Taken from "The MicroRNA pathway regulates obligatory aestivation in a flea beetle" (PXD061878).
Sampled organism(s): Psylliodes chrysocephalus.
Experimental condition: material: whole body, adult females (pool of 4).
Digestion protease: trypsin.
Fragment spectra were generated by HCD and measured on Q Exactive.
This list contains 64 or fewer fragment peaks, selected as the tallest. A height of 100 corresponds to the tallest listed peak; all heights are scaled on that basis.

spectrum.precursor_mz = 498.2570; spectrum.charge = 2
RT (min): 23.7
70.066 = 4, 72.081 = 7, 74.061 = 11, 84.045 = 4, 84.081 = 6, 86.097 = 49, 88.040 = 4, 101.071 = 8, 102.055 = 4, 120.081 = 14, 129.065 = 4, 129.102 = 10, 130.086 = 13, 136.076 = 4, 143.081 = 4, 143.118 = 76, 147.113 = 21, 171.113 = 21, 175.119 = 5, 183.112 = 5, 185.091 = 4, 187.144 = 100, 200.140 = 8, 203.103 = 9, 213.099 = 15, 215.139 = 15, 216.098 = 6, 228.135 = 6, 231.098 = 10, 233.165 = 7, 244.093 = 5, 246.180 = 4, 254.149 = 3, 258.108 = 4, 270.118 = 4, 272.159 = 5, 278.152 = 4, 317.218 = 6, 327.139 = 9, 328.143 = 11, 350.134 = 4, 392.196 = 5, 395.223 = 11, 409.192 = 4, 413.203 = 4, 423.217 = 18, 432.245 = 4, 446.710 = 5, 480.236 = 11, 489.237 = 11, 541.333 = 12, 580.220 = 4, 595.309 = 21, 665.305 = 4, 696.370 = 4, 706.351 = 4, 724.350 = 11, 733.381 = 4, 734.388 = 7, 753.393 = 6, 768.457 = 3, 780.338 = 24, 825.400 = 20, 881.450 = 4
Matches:
  GLTEYDAVK | confident
Modified residues: none | Molecular formula: C44H70N10O16 | Monoisotopic mass: 994.4971 Da | Matched intensity: 44% | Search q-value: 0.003 | From protein: arginine kinase (PSYICH_LOCUS4145, A0A9P0CNS8) | Location: 332-340 | Neutral mass: 994.499 Da
Ions assigned: 147.113 = y1 | 246.180 = y2 | 317.218 = y3 | 432.245 = y4 | 595.309 = y5 | 724.350 = y6 | 825.400 = y7 | 413.203 = y7(2+) | 171.113 = b2 | 272.159 = b3 | 129.102 = y1-18 | 130.086 = y1-17 | 254.149 = b3-18 | 143.118 = a2 | 350.134 = int YDA | 72.081 = V immonium | 74.061 = T immonium | 84.045 = E-18 immonium | 84.081 = K-17 immonium | 86.097 = L/I immonium | 88.040 = D immonium | 102.055 = E immonium | 136.076 = Y immonium